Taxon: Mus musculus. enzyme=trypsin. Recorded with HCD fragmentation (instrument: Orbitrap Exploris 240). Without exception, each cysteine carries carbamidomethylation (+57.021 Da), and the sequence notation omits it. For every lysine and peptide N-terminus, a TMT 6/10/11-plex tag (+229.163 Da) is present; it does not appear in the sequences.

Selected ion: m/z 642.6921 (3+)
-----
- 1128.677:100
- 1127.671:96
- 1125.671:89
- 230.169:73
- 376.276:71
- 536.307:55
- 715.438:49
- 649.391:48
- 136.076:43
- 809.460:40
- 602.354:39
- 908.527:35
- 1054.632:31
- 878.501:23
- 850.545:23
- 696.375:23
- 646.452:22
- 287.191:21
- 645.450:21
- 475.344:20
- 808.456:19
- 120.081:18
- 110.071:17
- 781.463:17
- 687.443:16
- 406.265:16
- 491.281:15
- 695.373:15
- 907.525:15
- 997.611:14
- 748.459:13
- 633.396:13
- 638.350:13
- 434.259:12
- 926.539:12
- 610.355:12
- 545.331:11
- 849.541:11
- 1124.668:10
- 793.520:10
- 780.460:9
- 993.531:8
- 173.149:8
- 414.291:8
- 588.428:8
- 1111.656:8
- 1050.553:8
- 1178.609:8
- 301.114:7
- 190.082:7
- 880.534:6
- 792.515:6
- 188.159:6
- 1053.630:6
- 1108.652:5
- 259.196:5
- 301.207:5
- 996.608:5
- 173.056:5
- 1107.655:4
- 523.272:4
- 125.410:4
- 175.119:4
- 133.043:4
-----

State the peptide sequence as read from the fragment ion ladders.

In neutral form, the 3+ precursor at m/z 642.6921 has a mass of 1925.054 Da.

Series: y; read from: C-terminus; start: water plus a proton (19.018):
y1 376.276: +357.258 = K(+229.16)
y2 536.307: +160.031 = C(+57.02)
y3 649.391: +113.084 = L/I
y4 748.459: +99.068 = V
How far from the last y ion to MH+? 1177.60 = a gap, left open

The b ladder begins at 1.007 (a proton) and is read from the N-terminus:
b1 301.207: +300.200 = A with the terminal +229.16
b2 414.291: +113.084 = L/I
b3 545.331: +131.040 = M
b4 602.354: +57.023 = G
b5 715.438: +113.084 = L/I
b6 878.501: +163.063 = Y
b7 993.531: +115.030 = perhaps D
b8 1050.553: +57.022 = G
b9 1178.609: +128.056 = Q

Reading, N- to C-terminus: ALMGLY[115.030]GQVLCK (unresolved stretches are given as masses). L = Leu or Ile.

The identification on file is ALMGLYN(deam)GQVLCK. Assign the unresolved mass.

115.030 Da is N(deam), whose residues add up to 115.027.
Its calculated mass is 1925.052 Da, and the precursor gives 1925.054.

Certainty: high
Marked peaks: {"imm(C(cam))": 133.043, "imm(Y)": 136.076, "whole tag": 230.169, "int. N(deam)GQ": 301.114, "b_1": 301.207, "y_1": 376.276, "b_2": 414.291, "y_2": 536.307, "b_3": 545.331, "b_4": 602.354, "y_3": 649.391, "a_5": 687.443, "b_5": 715.438, "y_4": 748.459, "b_6": 878.501, "b_7": 993.531, "b_8": 1050.553, "b_9": 1178.609}